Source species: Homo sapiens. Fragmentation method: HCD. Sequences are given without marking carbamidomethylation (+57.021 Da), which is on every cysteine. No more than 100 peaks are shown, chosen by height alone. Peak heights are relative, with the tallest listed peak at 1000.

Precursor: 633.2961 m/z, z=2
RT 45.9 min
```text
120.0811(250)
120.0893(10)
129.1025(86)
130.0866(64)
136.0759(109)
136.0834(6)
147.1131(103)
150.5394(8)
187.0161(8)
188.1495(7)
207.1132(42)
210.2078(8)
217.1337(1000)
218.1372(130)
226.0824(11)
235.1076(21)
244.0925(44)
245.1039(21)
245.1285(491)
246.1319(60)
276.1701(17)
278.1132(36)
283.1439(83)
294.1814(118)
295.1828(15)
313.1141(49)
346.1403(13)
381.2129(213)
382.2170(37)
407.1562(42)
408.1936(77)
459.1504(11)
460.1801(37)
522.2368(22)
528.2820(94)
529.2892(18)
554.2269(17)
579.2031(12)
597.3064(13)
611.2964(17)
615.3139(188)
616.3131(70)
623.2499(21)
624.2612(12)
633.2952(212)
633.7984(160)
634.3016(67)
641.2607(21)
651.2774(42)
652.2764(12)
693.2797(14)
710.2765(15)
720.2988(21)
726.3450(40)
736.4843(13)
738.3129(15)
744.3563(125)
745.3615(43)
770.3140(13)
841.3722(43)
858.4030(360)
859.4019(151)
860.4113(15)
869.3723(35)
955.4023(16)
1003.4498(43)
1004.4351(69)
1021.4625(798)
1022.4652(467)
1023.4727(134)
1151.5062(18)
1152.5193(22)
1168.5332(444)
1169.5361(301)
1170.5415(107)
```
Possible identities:
- PFYNESFSFK 0.99
Mods: none | Molecular formula: C62H80N12O17 | Calculated monoisotopic mass: 1264.5764 Da | Mass error: +1.0 ppm | Share of listed intensity explained: 94% | Source protein: Synaptotagmin-17 (SYT17, Q9BSW7) | Residues whose order the peaks leave open: none
Annotated peaks: 120.0811 immonium F; 129.1025 y1-H2O; 130.0866 y1-NH3; 136.0759 immonium Y; 147.1131 y1; 207.1132 internal-SF-CO; 217.1337 a2; 218.1372 a2 13C; 226.0824 internal-NE-H2O; 235.1076 internal-SF; 244.0925 internal-NE; 245.1285 b2; 246.1319 b2 13C; 276.1701 y2-H2O; 278.1132 internal-YN; 294.1814 y2; 295.1828 y2 13C; 381.2129 y3; 382.2170 y3 13C; 407.1562 internal-YNE; 408.1936 b3; 522.2368 b4; 528.2820 y4; 529.2892 y4 13C; 554.2269 internal-FYNE; 597.3064 y5-H2O; 615.3139 y5; 616.3131 y5 13C; 633.2952 precursor^2; 633.7984 precursor^2 13C; 634.3016 precursor^2 13C2; 651.2774 b5; 652.2764 b5 13C; 720.2988 b6-H2O; 726.3450 y6-H2O; 738.3129 b6; 744.3563 y6; 745.3615 y6 13C; 841.3722 y7-NH3; 858.4030 y7; 859.4019 y7 13C; 860.4113 y7 13C2; 1003.4498 y8-H2O; 1004.4351 y8-NH3; 1021.4625 y8; 1022.4652 y8 13C; 1023.4727 y8 13C2; 1151.5062 y9-NH3; 1152.5193 y9-NH3 13C; 1168.5332 y9; 1169.5361 y9 13C; 1170.5415 y9 13C2